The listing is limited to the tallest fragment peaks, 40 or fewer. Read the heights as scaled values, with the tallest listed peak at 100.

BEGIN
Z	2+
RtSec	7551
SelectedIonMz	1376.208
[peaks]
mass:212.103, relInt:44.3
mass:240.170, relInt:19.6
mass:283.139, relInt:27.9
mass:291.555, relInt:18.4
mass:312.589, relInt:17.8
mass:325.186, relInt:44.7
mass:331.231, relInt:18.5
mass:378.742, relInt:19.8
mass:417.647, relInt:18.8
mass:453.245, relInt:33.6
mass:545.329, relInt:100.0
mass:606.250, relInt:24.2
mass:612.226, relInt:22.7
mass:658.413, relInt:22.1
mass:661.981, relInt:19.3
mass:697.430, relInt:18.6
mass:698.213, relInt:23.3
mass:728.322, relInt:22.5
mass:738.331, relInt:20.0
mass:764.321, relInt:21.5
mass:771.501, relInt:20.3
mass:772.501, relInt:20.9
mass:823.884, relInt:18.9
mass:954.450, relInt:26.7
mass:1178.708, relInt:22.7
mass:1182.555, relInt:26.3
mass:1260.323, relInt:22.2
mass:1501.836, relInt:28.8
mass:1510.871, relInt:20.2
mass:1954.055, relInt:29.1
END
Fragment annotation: y3 331.231; y5 545.329; y6 658.413; y7 771.501; b8 728.322; b7-NH3 612.226; int(APN) 283.139; int(PNI) 325.186; int(PNIQ) 453.245
Match: NVGDEGGVAPNIQTAEEALDLIVDAIK (60%)

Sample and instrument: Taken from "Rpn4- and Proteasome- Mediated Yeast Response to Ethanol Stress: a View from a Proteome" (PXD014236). The sample under study is from Saccharomyces cerevisiae. Experimental condition: medium: YPD. The protein sample was treated with trypsin for digestion. Instrument: Q Exactive HF.